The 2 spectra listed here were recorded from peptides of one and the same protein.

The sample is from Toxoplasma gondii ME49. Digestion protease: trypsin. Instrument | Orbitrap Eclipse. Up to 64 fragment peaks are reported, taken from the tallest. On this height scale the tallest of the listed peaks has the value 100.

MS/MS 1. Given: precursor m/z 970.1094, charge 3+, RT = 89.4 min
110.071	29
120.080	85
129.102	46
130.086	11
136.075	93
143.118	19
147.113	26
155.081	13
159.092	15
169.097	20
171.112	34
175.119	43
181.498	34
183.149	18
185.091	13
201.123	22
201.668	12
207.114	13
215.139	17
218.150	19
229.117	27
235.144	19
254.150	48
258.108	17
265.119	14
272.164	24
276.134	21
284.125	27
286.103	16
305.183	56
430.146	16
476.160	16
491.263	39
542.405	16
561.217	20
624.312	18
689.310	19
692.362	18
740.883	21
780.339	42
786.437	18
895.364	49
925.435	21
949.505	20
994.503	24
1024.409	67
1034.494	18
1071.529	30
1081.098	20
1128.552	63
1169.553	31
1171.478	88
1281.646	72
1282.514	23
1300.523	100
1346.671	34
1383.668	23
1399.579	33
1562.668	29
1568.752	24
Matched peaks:
  147.113 y1 +K
  218.150 y2 +A
  305.183 y3 +S
  491.263 y4 +W
  780.339 y6 +C(+57.02)E
  895.364 y7 +D
  1024.409 y8 +E
  1171.478 y9 +F
  1300.523 y10 +E
  1399.579 y11 +V
  1562.668 y12 +Y
  561.217 b5
  689.310 b6 +K
  1071.529 b10
  1128.552 b11 +G
  1346.671 b13 +FA
  129.102 y1-H2O
  130.086 y1-NH3
  201.123 y2-NH3
  1282.514 y10-H2O
  286.103 b3-H2O
  143.118 internal-IG-CO
  169.097 internal-PA
  171.112 internal-IG
  215.139 internal-TI
  229.117 internal-VE
  254.150 internal-TIG-H2O
  258.108 internal-EQ
  272.164 internal-TIG
  276.134 internal-GFA
  476.160 internal-C(+57.02)EW
  120.080 imm F
  136.075 imm Y
  159.092 imm W
Peptide call: SSEEQKPATIGFAYVEFEDC(+57.02)EWSAK [secure]

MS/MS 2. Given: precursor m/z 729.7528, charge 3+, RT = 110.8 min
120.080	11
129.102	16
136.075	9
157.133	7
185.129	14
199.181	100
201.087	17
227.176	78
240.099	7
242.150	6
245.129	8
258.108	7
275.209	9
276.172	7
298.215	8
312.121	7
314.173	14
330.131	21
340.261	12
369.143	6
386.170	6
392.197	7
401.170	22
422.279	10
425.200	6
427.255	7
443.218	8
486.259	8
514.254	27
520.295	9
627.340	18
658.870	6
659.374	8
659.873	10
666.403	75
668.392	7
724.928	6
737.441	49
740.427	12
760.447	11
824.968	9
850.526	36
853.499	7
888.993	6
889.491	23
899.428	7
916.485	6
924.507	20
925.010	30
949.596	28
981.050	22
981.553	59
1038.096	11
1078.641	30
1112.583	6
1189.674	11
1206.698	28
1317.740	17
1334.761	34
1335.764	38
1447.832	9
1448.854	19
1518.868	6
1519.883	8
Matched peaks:
  275.209 y2 +KK
  422.279 y3 +F
  666.403 y5 +PF
  737.441 y6 +A
  850.526 y7 +I
  949.596 y8 +V
  1078.641 y9 +E
  1206.698 y10 +Q
  1334.761 y11 +Q
  1447.832 y12 +I
  1518.868 y13 +A
  888.993 y15++ +EE
  924.507 y16++ +A
  981.050 y17++ +L
  227.176 b2 +IL
  340.261 b3 +L
  740.427 b7
  853.499 b8 +I
  129.102 y1-H2O
  1189.674 y10-NH3
  1317.740 y11-NH3
  658.870 y11-H2O++
  659.374 y11-NH3++
  199.181 a2
  157.133 internal-LA-CO
  185.129 internal-LA
  201.087 internal-AE
  240.099 internal-QE-H2O
  242.150 internal-IQ
  245.129 internal-PF
  258.108 internal-QE
  276.172 internal-FK
  298.215 internal-LLA
  312.121 internal-AEE-H2O
  314.173 internal-LAE
  330.131 internal-AEE
  386.170 internal-QQE
  392.197 internal-PFF
  401.170 internal-AEEA
  443.218 internal-LAEE
  520.295 internal-PFFK
  120.080 imm F
  659.873 y11-NH3++ iso1
  925.010 y16++ iso1
  1335.764 y11 iso1
  1519.883 y13 iso1
Peptide call: ILLAEEAIQQEVIAPFFKK [secure]

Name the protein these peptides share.
Splicing factor U2AF protein (TGME49_308920, A0A125YHH5).

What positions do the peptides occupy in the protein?
ILLAEEAIQQEVIAPFFKK (436-454), SSEEQKPATIGFAYVEFEDCEWSAK (592-616).

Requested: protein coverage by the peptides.
44 of 770 residues, which is 6%.